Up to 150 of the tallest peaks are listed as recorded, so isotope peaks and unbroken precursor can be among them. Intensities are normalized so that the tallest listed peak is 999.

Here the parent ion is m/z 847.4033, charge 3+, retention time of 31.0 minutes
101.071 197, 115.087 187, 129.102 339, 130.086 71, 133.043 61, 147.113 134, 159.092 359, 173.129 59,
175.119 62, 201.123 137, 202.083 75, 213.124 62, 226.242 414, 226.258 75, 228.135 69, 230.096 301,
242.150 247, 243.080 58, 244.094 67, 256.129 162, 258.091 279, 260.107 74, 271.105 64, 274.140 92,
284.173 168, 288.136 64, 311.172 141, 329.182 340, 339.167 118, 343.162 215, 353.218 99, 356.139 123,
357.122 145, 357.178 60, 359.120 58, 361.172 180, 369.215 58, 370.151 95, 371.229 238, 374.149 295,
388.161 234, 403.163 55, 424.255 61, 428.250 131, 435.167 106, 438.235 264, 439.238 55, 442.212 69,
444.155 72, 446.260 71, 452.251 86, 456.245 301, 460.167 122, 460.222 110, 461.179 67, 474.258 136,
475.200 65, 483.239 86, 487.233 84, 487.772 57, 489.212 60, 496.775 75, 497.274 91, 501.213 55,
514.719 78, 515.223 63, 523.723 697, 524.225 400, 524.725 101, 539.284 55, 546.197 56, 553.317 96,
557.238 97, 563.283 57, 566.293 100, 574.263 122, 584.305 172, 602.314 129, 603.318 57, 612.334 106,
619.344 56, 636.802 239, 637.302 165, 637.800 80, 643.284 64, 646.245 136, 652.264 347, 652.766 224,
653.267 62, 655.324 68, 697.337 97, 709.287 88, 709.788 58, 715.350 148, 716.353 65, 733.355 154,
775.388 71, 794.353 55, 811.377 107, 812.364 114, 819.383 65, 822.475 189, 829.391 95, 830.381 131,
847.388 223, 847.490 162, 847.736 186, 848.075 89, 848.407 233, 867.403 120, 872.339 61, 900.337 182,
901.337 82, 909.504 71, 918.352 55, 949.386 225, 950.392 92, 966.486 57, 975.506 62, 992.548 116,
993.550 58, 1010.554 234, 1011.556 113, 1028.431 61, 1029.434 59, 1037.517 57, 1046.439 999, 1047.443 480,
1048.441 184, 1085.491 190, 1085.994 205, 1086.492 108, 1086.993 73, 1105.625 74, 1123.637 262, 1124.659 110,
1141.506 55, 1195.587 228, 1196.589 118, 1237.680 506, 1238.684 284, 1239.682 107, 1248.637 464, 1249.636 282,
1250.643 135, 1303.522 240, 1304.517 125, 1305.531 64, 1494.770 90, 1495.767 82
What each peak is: {"1046.439": "y8", "523.723": "y8^2", "1237.680": "b12", "1047.443": "y8+i", "524.225": "y8^2+i", "652.264": "y10^2", "329.182": "TIN internal", "129.102": "y1-18", "1238.684": "b12+i", "1123.637": "b11", "1303.522": "y10", "371.229": "b3", "1010.554": "b10", "949.386": "y7", "652.766": "y10^2+i", "1085.994": "y19^2+i", "1085.491": "y19^2", "822.475": "b8", "1048.441": "y8+2i", "284.173": "y2", "311.172": "TIN-18 internal", "147.113": "y1", "1304.517": "y10+i", "339.167": "PSGP internal", "992.548": "b10-18", "1011.556": "b10+i", "1086.492": "y19^2+2i", "1239.682": "b12+2i", "435.167": "y3", "612.334": "b6", "524.725": "y8^2+2i", "353.218": "b3-18", "553.317": "b11-18^2", "950.392": "y7+i", "497.274": "b10-18^2+i", "1494.770": "b14", "709.287": "y11^2", "483.239": "PPC(cam)K internal", "452.251": "PSGPI internal", "1495.767": "b14+i", "514.719": "y8-18^2", "496.775": "b10-18^2", "1105.625": "b11-18", "1086.993": "y19^2+3i", "909.504": "b9", "130.086": "y1-17", "475.200": "y7^2", "1305.531": "y10+2i", "515.223": "y8-18^2+i", "653.267": "y10^2+2i", "133.043": "imm. C(cam)", "1028.431": "y8-18", "1029.434": "y8-18+i", "709.788": "y11^2+i", "993.550": "b10-18+i", "546.197": "y4-18", "619.344": "b12^2", "539.284": "PSGPIS internal", "1141.506": "y20-17^2"}
Best candidate: KLEPSGPISTINPC(cam)PPC(cam)KEC(triox)HK (confidence 0.90)
Modified residues: carbamidomethylation on C14, carbamidomethylation on C17 and trioxidation on C20 | Calculated monoisotopic mass: 2539.1869 Da | Error: +0.5 ppm | Share of listed intensity explained: 46% | Bond coverage: 12 of 21 | Neutral mass: 2539.188 Da | Residues the ladder does not order: K1-E3, P4-G6, P7-I8, P13-C14, P16-E19

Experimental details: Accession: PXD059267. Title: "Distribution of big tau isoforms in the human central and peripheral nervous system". Biological source: Homo sapiens. Experimental condition: material: spinal cord. Proteins were cut into peptides with trypsin. Measured on Orbitrap Exploris 480 (HCD).